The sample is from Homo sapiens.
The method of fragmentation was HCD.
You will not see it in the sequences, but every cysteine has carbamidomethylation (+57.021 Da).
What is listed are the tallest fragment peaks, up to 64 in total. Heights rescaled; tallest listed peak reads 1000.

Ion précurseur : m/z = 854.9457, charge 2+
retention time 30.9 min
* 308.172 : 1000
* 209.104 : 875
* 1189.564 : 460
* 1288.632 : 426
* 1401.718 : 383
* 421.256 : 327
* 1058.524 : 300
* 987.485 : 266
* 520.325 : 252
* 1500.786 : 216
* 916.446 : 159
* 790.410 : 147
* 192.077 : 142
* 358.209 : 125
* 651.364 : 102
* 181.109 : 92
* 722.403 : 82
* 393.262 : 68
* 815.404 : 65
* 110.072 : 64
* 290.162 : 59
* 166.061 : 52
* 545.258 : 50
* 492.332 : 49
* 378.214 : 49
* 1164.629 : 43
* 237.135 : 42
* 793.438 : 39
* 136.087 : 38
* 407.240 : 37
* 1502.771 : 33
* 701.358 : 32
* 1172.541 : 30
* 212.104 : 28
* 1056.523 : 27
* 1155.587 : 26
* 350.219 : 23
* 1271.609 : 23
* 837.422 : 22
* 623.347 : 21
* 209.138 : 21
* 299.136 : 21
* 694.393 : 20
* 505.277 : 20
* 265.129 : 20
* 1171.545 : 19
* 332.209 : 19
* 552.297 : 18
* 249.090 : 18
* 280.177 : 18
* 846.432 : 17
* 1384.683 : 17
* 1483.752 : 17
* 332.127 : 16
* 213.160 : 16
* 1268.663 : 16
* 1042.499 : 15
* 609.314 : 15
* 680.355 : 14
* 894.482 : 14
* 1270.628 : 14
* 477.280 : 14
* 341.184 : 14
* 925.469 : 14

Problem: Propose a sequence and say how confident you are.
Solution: AHVIVMAATNRPNSID [very strong]

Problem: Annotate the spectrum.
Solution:
H immonium	110.072
a2	181.109
b2	209.104
int. HV-CO	209.138
int. PN	212.104
int. VI	213.160
int. HV	237.135
a3	280.177
b3-H2O	290.162
int. PNS	299.136
b3	308.172
int. HVI	350.219
a4	393.262
b4	421.256
a5	492.332
b5	520.325
y5	545.258
b6	651.364
y6	701.358
b7	722.403
b8	793.438
y7	815.404
precursor-NH3^2	846.432
b9	894.482
y8	916.446
y9	987.485
y10	1058.524
b11	1164.629
y11-H2O	1171.545
y11-NH3	1172.541
y11	1189.564
y12-H2O	1270.628
y12-NH3	1271.609
y12	1288.632
y13-NH3	1384.683
y13	1401.718
y14-NH3	1483.752
y14	1500.786

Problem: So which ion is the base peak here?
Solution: You are looking at b3 at m/z 308.172, which corresponds to the first 3 residues (AHV), charge 1+.

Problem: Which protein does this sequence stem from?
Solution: Transitional endoplasmic reticulum ATPase (VCP, P55072), residues 339 to 354.

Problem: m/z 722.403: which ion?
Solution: The signal at m/z 722.403 corresponds to b7, namely the first 7 residues (AHVIVMA), charge 1+.

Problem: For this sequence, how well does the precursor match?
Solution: The calculated m/z is 854.9436, so the error is +2.5 ppm.